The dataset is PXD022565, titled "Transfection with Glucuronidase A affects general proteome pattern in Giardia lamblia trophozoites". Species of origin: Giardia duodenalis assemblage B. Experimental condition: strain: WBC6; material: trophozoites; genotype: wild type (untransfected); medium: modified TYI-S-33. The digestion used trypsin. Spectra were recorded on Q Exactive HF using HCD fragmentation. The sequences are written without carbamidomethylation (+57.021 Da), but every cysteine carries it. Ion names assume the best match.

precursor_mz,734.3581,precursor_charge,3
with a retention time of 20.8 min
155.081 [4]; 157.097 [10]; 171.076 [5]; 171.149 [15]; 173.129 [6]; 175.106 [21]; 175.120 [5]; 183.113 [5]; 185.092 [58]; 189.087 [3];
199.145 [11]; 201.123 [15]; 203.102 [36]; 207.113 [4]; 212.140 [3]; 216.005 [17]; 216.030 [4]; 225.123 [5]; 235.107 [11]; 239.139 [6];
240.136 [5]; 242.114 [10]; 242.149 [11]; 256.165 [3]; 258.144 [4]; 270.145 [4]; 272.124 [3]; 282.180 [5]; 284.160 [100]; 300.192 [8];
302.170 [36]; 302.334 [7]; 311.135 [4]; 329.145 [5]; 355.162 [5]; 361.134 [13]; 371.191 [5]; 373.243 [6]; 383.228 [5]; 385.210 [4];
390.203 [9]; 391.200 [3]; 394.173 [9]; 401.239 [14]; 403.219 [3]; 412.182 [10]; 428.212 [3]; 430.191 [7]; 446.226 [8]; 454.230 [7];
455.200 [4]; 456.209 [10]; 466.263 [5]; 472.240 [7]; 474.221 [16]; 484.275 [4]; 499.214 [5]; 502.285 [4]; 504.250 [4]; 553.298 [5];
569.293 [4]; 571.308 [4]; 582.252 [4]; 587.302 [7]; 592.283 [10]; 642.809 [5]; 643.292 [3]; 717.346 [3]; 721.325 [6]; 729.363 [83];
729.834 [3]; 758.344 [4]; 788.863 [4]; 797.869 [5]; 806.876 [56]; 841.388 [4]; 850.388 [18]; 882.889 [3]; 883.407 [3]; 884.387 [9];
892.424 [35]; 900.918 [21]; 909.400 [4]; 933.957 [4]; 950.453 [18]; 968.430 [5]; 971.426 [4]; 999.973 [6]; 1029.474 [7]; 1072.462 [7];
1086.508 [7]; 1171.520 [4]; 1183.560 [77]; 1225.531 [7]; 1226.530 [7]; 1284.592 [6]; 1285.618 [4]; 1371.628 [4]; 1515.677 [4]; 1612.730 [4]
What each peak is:
175.120	y1 +R
390.203	y4 +GSA
504.250	y5 +N
729.363	y7 +PQ
892.424	y8 +Y
1029.474	y9 +H
1086.508	y10 +G
1183.560	y11 +P
592.283	y11²⁺
1284.592	y12 +T
642.809	y12²⁺
1371.628	y13 +S
729.834	y14²⁺ +S
1515.677	y15 +G
758.344	y15²⁺
1612.730	y16 +P
806.876	y16²⁺
850.388	y17²⁺ +S
900.918	y18²⁺ +T
950.453	y19²⁺ +V
999.973	y20²⁺ +V
203.102	b2 +TT
302.170	b3 +V
401.239	b4 +V
502.285	b5 +T
721.325	y14-NH3²⁺
797.869	y16-H2O²⁺
841.388	y17-H2O²⁺
185.092	b2-H2O
284.160	b3-H2O
383.228	b4-H2O
484.275	b5-H2O
571.308	b6-H2O
175.106	a2
373.243	a4
155.081	internal PG
171.076	internal TS-H2O
171.149	internal VV-CO
173.129	internal TV-CO
183.113	internal TV-H2O
189.087	internal TS
199.145	internal VV
201.123	internal TV
242.114	internal SPG
282.180	internal TVV-H2O
300.192	internal TVV
329.145	internal SPGS
385.210	internal VTSP
430.191	internal PGSST
455.200	internal PGHY
Peptide candidates:
1. TTVVTSPGSSTPGHYPQNGSAR (confidence 0.99)
Mods: none | Elemental formula: C92H145N29O34 | Matched intensity: 73% | Precursor neutral mass: 2200.052 Da